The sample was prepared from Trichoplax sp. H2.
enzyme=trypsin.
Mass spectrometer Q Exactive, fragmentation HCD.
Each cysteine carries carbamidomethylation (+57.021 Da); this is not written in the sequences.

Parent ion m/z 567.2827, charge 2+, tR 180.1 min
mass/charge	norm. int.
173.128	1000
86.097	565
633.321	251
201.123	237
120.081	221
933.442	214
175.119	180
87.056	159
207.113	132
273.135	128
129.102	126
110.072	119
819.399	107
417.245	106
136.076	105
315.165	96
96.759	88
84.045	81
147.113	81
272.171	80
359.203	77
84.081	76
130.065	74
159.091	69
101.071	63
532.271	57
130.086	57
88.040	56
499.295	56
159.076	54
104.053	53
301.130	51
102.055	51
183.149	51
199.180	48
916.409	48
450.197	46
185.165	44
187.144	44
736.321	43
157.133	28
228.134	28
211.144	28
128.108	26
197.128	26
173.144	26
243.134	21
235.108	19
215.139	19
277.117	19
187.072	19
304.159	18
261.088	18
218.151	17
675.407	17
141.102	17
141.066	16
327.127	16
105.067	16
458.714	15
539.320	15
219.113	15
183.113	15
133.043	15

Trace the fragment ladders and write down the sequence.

The precursor at m/z 567.2827 with charge 2+ has a neutral mass of 1132.551 Da.

We read the y series from the C-terminus, starting from water plus a proton (19.018):
y1 175.119: +156.101 = R
y2 304.159: +129.040 = E
y3 417.245: +113.086 = L/I
y4 532.271: +115.026 = D
y5 633.321: +101.050 = T
y6 819.399: +186.078 = W
y7 933.442: +114.043 = N
Gap from the last y ion to MH+: 200.12 = a gap that may be L/I + S, or T + V (this step gives no order)

The b ions, taken from the N-terminus, build up from a proton (1.007):
b2 201.123: +200.116 = a gap that may be L/I + S, or T + V (this step gives no order)
b3 315.165: +114.042 = N

Result: [200.116 Da]NWTDLER, incomplete where a mass is shown. Mass does not tell L from I, so L stands for either.

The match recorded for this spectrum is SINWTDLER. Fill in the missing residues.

SI accounts for the 200.116 gap (calc. 200.116).
The peptide's calculated mass is 1132.551 Da.

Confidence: 99%
Matched peaks:
84.045	imm(E-H2O)
86.097	imm(L/I)
87.056	imm(N)
88.040	imm(D)
102.055	imm(E)
159.091	imm(W)
173.128	a2
175.119	y1
183.113	b2-H2O
201.123	b2
215.139	internal-LE-CO
228.134	internal-IN
243.134	internal-LE
273.135	internal-NW-CO
301.130	internal-NW
304.159	y2
315.165	b3
417.245	y3
458.714	y7-NH3^2
532.271	y4
633.321	y5
819.399	y6
916.409	y7-NH3
933.442	y7